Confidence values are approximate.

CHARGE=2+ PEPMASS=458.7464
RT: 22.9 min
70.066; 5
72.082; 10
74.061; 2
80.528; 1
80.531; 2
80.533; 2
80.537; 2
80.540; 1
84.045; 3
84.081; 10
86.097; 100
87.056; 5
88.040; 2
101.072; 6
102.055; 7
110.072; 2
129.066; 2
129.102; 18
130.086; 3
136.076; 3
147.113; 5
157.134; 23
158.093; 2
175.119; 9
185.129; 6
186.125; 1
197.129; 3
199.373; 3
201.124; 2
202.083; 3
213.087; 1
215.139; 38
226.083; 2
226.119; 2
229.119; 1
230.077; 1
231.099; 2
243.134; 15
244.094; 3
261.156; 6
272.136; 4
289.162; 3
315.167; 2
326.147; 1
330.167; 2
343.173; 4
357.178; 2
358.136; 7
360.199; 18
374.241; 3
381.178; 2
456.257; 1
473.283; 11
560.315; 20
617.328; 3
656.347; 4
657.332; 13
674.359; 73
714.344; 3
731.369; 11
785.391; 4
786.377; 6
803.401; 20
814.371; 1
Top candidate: LENSLANR
Estimated probability: 0.99
Modified residues: none
Elemental formula: C37H65N13O14
Precursor error: +0.9 ppm
Intensity explained: 76%
Backbone bonds with an ion: 7 of 7
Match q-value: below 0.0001
Order not fixed by the main ion series: none
What each peak is: 84.045 [imm. E-H2O], 86.097 [imm. L/I], 87.056 [imm. N], 102.055 [imm. E], 157.134 [int LA-CO], 158.093 [y1-NH3], 175.119 [y1], 185.129 [int LA], 201.124 [int SL], 202.083 [int NS], 215.139 [a2], 226.083 [int EN-H2O], 243.134 [b2], 244.094 [int EN], 272.136 [y2-NH3], 289.162 [y2], 315.167 [int NSL], 343.173 [y3-NH3], 357.178 [b3], 360.199 [y3], 456.257 [y4-NH3], 473.283 [y4], 560.315 [y5], 656.347 [y6-H2O], 657.332 [y6-NH3], 674.359 [y6], 785.391 [y7-H2O], 786.377 [y7-NH3], 803.401 [y7]

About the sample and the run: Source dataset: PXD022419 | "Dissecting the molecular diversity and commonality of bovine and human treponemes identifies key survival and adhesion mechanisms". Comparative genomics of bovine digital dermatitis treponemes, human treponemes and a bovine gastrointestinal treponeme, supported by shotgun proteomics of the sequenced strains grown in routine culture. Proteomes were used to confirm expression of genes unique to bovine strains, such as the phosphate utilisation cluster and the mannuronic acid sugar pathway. Conditions of this sample: organism: Treponema phagedenis; material: cell pellet. Proteins were cut into peptides with trypsin. MS instrument: Q Exactive.